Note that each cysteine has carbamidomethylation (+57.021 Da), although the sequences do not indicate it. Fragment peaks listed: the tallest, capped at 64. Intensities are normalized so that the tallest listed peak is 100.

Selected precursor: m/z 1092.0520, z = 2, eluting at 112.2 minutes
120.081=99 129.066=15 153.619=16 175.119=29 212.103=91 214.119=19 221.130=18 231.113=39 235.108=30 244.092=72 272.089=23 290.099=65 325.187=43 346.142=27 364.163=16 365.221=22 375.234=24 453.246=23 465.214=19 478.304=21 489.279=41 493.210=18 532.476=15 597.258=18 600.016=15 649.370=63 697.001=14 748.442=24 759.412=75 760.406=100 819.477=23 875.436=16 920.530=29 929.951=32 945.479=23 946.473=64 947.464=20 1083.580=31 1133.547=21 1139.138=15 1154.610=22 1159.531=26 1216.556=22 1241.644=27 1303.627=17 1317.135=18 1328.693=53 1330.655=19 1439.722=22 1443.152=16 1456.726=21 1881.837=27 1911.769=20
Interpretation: SSDLPNIQSSAYTAVGNIFAK
Probability: 0.99
Theoretical neutral mass: 2182.0906 Da
Precursor error: -0.5 ppm
Intensity explained: 38%
Neutral mass: 2182.089 Da
Peak annotations:
120.08: immonium F
272.09: b3-H2O+
290.10: b3+
325.19: internal-LPN
365.22: y3+
453.25: internal-PNIQ
478.30: y4+
597.26: b6-NH3+
649.37: y6+
748.44: y7+
819.48: y8+
920.53: y9+
1083.58: y10+
1154.61: y11+
1241.64: y12+
1328.69: y13+
1439.72: y14-NH3+
1456.73: y14+

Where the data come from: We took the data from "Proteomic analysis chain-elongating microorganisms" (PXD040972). Conditions of this sample: organism: Clostridium kluyveri-dominated enrichment culture; material: cell pellet; medium: mineral medium. The protease used was trypsin. The mass spectrometer used was Q Exactive, with HCD as the fragmentation method.